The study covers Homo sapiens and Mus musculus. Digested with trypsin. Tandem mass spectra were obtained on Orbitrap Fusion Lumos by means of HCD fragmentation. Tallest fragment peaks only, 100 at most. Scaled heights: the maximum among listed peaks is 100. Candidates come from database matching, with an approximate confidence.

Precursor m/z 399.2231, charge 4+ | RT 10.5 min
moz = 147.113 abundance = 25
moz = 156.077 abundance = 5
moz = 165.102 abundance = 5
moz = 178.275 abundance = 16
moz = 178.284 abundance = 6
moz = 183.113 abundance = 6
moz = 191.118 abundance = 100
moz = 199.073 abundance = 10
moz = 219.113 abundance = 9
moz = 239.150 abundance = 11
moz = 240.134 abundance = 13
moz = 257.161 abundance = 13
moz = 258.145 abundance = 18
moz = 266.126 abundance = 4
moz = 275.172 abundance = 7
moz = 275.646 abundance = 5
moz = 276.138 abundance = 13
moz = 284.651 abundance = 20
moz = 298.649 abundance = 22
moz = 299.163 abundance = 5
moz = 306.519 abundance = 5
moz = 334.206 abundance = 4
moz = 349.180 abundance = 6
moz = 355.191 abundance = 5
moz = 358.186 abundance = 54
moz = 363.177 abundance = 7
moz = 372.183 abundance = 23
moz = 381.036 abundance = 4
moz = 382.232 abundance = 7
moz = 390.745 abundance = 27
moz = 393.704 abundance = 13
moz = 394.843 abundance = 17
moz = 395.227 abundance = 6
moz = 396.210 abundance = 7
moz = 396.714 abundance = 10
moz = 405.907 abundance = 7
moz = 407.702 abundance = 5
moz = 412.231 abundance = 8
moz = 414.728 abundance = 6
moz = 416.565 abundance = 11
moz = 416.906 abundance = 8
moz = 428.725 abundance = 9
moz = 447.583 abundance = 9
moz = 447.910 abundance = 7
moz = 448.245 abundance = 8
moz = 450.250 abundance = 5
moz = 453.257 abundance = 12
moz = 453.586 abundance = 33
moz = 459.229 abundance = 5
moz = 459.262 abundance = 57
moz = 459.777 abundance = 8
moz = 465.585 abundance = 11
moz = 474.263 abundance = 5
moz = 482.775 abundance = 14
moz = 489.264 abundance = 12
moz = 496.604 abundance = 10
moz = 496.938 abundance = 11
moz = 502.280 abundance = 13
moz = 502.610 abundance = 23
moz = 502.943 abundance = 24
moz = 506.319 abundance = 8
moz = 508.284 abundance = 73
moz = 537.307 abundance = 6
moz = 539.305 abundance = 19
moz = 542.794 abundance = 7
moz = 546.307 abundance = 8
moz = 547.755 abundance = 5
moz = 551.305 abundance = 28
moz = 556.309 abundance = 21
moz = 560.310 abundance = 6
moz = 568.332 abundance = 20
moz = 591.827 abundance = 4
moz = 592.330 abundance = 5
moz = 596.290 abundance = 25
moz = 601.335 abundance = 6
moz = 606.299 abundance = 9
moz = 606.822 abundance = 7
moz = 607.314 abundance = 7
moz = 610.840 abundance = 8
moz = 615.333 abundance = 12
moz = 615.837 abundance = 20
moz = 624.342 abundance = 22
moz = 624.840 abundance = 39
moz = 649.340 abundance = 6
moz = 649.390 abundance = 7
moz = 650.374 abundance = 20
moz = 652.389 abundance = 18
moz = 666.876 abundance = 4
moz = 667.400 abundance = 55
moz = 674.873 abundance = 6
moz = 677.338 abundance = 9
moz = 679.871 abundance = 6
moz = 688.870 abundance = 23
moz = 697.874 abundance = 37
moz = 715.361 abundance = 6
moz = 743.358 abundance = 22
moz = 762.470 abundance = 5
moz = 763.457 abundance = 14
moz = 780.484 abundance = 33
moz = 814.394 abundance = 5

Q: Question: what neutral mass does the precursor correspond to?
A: Take the m/z, subtract 1.00728, multiply what remains by 4, and you get 1592.863 Da.

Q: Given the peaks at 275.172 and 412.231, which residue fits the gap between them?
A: Gap of 137.059 observed, consistent with residue mass 137.059 for histidine (H).

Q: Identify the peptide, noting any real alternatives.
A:
1. AFQRSSHLVRHQK | very high

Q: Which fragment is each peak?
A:
ion	m/z
y1	147.113
a2	191.118
b2	219.113
y2-H2O	257.161
y2-NH3	258.145
y2	275.172
y7(3+)	306.519
y5(2+)	334.206
y6-NH3(2+)	382.232
y6(2+)	390.745
b7(2+)	407.702
y3	412.231
QRSS internal	459.229
y11(3+)	459.262
HLVR internal	506.319
y12(3+)	508.284
y9-H2O(2+)	537.307
y9(2+)	546.307
y4-NH3	551.305
y4	568.332
b10(2+)	591.827
b10(2+) iso1	592.330
a6	649.340
y5-NH3	650.374
y5	667.400
b6	677.338
y11-NH3(2+)	679.871
y6-NH3	763.457
y6	780.484
b7	814.394

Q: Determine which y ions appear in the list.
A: y1, y2, y3, y4, y5, y6, y7, y9, y11 and y12.

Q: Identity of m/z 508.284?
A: What appears at m/z 508.284 is y12(3+), namely the last 12 residues (FQRSSHLVRHQK), charge 3+.